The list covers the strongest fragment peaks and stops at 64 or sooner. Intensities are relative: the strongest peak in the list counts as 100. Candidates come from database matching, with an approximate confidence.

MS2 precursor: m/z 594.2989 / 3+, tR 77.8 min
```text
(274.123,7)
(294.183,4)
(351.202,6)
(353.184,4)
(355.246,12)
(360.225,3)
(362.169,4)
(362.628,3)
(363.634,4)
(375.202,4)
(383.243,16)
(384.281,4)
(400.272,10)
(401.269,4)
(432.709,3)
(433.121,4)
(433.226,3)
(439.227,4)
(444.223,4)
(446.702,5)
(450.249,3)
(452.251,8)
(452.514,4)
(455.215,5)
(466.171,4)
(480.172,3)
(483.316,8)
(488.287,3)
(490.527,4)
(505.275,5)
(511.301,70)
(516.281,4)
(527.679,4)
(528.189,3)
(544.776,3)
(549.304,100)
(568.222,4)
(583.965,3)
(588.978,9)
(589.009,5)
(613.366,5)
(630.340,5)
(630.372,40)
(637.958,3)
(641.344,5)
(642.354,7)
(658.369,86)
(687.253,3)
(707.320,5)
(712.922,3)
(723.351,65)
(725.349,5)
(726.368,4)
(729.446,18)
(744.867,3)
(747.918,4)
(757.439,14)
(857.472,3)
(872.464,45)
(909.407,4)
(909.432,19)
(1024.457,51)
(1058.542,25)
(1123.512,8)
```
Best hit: [Delta:H(2)C(2)]-RSIQFVDWC[Propionamide]PTGFK
P(correct): 85%
Alternative assignments: none in contention
PTMs: an acetaldehyde adduct on the N-terminus and propionamide on C9; Theoretical neutral mass: 1779.8767 Da; Mass error: -1.0 ppm; Intensity explained: 77%; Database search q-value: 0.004
Assigned peaks:
| m/z | ion |
|---|---|
| 294.183 | y(2) |
| 351.202 | y(3) |
| 452.251 | y(4) |
| 549.304 | y(5) |
| 723.351 | y(6) |
| 909.432 | y(7) |
| 455.215 | y(7)++ |
| 1024.457 | y(8) |
| 1123.512 | y(9) |
| 383.243 | b(3) |
| 511.301 | b(4) |
| 658.369 | b(5) |
| 757.439 | b(6) |
| 872.464 | b(7) |
| 1058.542 | b(8) |
| 446.702 | y(7)-NH3++ |
| 641.344 | b(5)-NH3 |
| 355.246 | a(3) |
| 630.372 | a(5) |
| 729.446 | a(6) |
| 362.169 | int(FVD) |
| 375.202 | int(QFV) |
| 488.287 | int(IQFV) |

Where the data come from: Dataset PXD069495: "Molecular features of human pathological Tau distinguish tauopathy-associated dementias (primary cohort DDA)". Sample organism: Homo sapiens. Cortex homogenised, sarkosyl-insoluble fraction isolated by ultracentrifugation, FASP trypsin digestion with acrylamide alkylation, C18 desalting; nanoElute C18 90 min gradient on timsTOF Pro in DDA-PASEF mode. Recorded for this sample: material: cerebral cortex; clinical group: chronic traumatic encephalopathy; extract: sarkosyl-insoluble fraction. Enzyme used for proteolysis: trypsin. Instrument: timsTOF Pro.